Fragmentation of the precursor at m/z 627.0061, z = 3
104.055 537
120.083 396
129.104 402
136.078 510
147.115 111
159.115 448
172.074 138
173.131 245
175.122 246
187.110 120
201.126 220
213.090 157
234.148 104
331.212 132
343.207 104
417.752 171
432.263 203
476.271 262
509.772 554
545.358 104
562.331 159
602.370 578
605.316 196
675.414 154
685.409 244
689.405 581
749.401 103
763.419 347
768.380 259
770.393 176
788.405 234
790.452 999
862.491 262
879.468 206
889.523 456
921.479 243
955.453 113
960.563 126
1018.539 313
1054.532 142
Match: ETKPAFNMAVTSGLTGVR
Certainty: 0.99
Other candidates: -
Molecular formula: C81H135N23O26S
Monoisotopic mass: 1877.9669 Da
Cleavages seen: 9 of 17
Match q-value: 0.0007
From protein: Na+/H+ antiporter (C122C_0516, A0A9Q3SZR2)
Protein positions: 344-361
Organism: Leuconostoc gasicomitatum
Precursor neutral mass: 1877.996 Da
Order not shown by the fragments: E1-N7, G13-L14, G16-V17
Peaks accounted for:
104.055 537 immonium M
120.083 396 immonium F
129.104 402 ?
136.078 510 ?
147.115 111 ?
159.115 448 ?
172.074 138 ?
173.131 245 int. VT-CO
175.122 246 y1
187.110 120 ?
201.126 220 int. VT
213.090 157 b2-H2O
234.148 104 ?
331.212 132 y3
343.207 104 ?
417.752 171 ?
432.263 203 y4
476.271 262 ?
509.772 554 ?
545.358 104 ?
562.331 159 ?
602.370 578 y6
605.316 196 ?
675.414 154 ?
685.409 244 ?
689.405 581 y7
749.401 103 ?
763.419 347 ?
768.380 259 ?
770.393 176 b7-H2O
788.405 234 b7
790.452 999 y8
862.491 262 ?
879.468 206 ?
889.523 456 y9
921.479 243 ?
955.453 113 ?
960.563 126 y10
1018.539 313 ?
1054.532 142 ?

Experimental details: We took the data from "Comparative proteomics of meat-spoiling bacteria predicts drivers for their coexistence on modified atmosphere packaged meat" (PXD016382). Sample details: material: bacterial cells; medium: meat simulation medium; time: exponential growth phase. Cleaved with trypsin. For these measurements the instrument was Q Exactive HF-X and fragmentation was done by HCD.